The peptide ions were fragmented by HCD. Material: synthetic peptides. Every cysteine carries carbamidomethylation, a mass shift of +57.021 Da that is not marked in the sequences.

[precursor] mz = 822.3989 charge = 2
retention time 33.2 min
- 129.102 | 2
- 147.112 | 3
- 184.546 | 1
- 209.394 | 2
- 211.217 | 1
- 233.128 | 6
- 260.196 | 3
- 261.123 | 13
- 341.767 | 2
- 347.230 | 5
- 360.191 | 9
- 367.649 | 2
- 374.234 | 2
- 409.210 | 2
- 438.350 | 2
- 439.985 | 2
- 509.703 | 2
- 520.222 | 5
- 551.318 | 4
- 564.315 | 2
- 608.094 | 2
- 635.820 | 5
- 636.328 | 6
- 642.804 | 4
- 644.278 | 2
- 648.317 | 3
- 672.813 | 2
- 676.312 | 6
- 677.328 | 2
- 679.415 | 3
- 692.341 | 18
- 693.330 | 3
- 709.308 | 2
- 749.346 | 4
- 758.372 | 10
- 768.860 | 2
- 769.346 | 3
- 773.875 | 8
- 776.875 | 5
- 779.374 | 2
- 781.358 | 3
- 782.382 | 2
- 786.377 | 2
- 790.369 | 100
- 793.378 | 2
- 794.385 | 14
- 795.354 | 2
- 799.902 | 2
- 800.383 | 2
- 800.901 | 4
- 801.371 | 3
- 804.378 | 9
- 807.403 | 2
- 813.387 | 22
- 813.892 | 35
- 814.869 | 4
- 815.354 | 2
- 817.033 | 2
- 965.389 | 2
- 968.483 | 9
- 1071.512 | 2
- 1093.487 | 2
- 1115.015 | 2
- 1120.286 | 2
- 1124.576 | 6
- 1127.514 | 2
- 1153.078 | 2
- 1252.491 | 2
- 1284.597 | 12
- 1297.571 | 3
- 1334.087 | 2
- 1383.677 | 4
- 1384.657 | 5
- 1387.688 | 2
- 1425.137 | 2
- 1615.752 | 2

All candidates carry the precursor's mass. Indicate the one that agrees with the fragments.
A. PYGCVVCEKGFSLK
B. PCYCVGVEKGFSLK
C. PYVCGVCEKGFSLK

Final answer: C, PYVCGVCEKGFSLK.

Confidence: 99%
Explained peaks: 147.112 (y(1)) | 260.196 (y(2)) | 347.230 (y(3)) | 551.318 (y(5)) | 679.415 (y(6)) | 968.483 (y(8)) | 1124.576 (y(10)) | 1284.597 (y(11)) | 642.804 (y(11)++) | 1383.677 (y(12)) | 692.341 (y(12)++) | 773.875 (y(13)++) | 261.123 (b(2)) | 360.191 (b(3)) | 520.222 (b(4)) | 676.312 (b(6)) | 965.389 (b(8)) | 1093.487 (b(9)) | 1297.571 (b(11)) | 749.346 (b(13)++) | 129.102 (y(1)-H2O) | 233.128 (a(2)) | 648.317 (a(6)) | 813.387 (precursor-H2O++) | 813.892 (precursor-NH3++)